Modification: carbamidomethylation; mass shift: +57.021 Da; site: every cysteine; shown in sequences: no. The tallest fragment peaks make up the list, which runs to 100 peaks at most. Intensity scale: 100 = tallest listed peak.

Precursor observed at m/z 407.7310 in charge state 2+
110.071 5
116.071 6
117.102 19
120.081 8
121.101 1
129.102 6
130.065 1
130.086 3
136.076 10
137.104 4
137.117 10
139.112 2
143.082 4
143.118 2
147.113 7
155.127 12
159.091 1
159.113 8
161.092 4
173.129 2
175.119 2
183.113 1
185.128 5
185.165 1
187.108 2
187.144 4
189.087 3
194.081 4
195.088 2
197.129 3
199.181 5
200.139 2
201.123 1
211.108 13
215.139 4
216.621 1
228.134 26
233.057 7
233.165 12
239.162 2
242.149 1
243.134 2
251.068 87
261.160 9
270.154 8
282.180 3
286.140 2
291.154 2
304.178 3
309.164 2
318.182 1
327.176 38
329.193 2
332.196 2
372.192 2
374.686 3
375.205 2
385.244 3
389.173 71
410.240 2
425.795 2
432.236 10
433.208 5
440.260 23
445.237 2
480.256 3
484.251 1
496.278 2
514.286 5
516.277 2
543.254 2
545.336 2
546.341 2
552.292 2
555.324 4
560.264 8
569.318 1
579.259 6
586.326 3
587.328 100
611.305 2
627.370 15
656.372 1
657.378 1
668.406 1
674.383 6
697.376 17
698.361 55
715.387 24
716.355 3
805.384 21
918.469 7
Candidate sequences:
- VQFLGDK[+8.0142]: 0.99
Modified residues: a heavy SILAC label on K7
Theoretical neutral mass: 813.4476 Da
Intensity explained: 46%
Bonds covered: 6 of 6
Protein: B-cell receptor CD22 (CD22, P20273)
Taxon: Homo sapiens
Residues whose order the peaks leave open: none
Annotation: {"y1": 155.127, "y2": 270.154, "y3": 327.176, "y4": 440.260, "y5": 587.328, "y6": 715.387, "b2": 228.134, "b3": 375.205, "y1-H2O": 137.117, "y3-H2O": 309.164, "y5-H2O": 569.318, "y6-H2O": 697.376, "y6-NH3": 698.361, "b2-NH3": 211.108, "a2": 200.139, "int(FL-CO)": 233.165, "int(FL)": 261.160, "int(LGD)": 286.140, "int(FLG)": 318.182, "int(FLGD)": 433.208, "imm. F": 120.081}

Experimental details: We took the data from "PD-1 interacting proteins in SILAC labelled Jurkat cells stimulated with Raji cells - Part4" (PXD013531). Organism(s): Homo sapiens. The sample: strain: Jurkat T cells with heavy-labelled Raji B cells; material: PD-1-OST affinity-purified complexes from cell lysate; extract: Strep-Tactin affinity purification. Proteins were proteolysed with trypsin. The spectra were recorded on Orbitrap Fusion Lumos. Note that fragments of known charge are reported as if singly charged.